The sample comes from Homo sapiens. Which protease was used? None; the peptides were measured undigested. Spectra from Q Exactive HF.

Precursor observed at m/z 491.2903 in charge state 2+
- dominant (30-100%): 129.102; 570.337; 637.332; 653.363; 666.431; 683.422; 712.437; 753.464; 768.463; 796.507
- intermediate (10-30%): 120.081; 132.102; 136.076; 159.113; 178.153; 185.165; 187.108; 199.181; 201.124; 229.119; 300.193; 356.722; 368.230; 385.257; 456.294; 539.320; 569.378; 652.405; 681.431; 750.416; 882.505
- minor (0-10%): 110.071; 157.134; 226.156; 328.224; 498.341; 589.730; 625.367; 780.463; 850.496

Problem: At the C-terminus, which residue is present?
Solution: Residue: leucine or isoleucine (L/I).

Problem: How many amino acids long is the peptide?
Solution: Residues: 9.

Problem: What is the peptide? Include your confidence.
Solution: VESPAIPRI (almost certain, 99%)

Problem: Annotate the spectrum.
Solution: 132.102 y1, 201.124 a2, 229.119 b2, 368.230 y3-NH3, 385.257 y3, 498.341 y4, 569.378 y5, 666.431 y6, 753.464 y7, 882.505 y8

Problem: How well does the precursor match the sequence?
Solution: The error is +0.6 ppm, given a calculated m/z of 491.2900.

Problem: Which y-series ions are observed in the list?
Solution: y1, y3, y4, y5, y6, y7 and y8.